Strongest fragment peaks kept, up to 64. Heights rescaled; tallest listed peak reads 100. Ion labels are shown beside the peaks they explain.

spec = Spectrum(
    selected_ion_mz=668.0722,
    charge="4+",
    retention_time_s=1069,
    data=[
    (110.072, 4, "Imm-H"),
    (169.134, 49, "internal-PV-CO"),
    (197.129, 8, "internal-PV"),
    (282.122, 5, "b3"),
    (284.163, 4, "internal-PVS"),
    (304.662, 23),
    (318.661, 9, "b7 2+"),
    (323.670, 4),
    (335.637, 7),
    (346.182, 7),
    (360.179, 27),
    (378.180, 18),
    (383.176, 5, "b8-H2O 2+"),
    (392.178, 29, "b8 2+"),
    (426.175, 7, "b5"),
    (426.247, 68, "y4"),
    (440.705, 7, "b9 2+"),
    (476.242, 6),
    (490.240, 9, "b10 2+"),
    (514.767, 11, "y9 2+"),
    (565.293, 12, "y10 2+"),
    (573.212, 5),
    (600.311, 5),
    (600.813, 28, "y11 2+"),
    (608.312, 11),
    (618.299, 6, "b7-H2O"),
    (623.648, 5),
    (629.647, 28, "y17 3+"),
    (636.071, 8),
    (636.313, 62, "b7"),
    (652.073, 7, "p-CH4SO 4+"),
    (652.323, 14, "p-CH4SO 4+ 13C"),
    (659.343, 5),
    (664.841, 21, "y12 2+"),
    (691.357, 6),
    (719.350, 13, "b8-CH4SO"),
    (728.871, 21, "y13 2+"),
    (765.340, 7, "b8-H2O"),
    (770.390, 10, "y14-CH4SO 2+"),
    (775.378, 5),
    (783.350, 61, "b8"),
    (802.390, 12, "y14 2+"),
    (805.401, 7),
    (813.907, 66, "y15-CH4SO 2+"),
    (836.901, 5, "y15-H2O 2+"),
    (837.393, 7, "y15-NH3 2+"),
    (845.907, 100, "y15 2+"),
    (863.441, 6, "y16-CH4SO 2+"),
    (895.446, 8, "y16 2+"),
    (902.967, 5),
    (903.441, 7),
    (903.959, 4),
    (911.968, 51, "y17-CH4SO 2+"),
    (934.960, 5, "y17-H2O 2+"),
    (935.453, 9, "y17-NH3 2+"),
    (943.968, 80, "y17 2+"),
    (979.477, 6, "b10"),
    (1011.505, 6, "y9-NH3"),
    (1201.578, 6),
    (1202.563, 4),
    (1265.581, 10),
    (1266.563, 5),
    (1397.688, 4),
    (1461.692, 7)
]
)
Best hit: GSHSGPLM(ox)PVSM(ox)QQATPSRFDGPPR - secure
Mods: oxidation on M8 and oxidation on M12; Molecular formula: C112H177N35O37S2; Monoisotopic mass: 2668.2486 Da; Mass error: +4.1 ppm; From protein: Fructose-1,6-bisphosphate aldolase/phosphatase (fbp, A0A1M6EZI1); Position in protein: 265-289; Measured neutral mass: 2668.260 Da; Residues whose order the peaks leave open: G1-H3, S4-G5, P6-L7, P17-D21, G22-R25

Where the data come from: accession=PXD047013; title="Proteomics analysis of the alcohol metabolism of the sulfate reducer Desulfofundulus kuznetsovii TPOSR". Origin (species): Desulfofundulus sp. TPOSR. Sample conditions: strain: TPOSR (DSM 110707); genome: GCF_011393055.1; material: cells; treatment: lactate (20 mM) as electron donor; time: mid-exponential phase. The digesting enzyme was trypsin. Data were collected with HCD fragmentation on Orbitrap Exploris 480.